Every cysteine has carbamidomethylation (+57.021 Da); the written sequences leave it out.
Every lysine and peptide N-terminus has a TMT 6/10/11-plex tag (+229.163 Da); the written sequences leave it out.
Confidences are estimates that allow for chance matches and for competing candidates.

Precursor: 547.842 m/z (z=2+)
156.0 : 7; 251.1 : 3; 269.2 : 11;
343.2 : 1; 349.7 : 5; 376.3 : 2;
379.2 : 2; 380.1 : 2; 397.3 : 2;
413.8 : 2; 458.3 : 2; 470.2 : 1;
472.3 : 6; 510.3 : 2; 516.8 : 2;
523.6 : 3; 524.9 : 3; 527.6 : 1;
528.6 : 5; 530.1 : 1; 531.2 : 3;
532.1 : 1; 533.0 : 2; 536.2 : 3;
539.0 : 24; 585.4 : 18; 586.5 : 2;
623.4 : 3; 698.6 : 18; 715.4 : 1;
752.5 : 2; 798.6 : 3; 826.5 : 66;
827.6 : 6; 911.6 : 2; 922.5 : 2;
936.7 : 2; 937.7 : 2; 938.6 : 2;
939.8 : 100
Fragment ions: y1 = 156.0; y2 = 269.2; y3 = 397.3; y4 = 510.3; y5 = 623.4; b1 = 343.2; b2 = 472.3; b3 = 585.4; b4 = 698.6; b5 = 826.5; b6 = 939.8; y2-H2O = 251.1; y3-NH3 = 380.1; a5 = 798.6; a6 = 911.6; precursor-H2O++ = 539.0; b3 isotope = 586.5; b5 isotope = 827.6
Leading candidate: LEILQIH
Estimated confidence: secure
Could also be: none found
PTMs: only the fixed ones | Formula: C48[13C]4H88N11[15N]O13 | Share of listed intensity explained: 85% | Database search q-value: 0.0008 | Source protein: Transitional endoplasmic reticulum ATPase (VCP, P55072) | Protein positions: 378-384 | Precursor neutral mass: 1093.669 Da | Specificity: one end was not made by the enzyme

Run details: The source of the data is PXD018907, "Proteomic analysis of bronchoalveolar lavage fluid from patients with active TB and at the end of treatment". Species sampled: Homo sapiens. Sample conditions: material: bronchoalveolar lavage fluid supernatant; mixed groups: active TB pretreatment and end of treatment in one TMT set; extract: albumin and IgG depleted, C18 StageTip fractionated peptides; fraction: fraction 6. Peptides were produced with trypsin as the protease. Spectra were recorded on Orbitrap Fusion Lumos using CID fragmentation. MS2 resolution: low (0.5 m/z tolerance).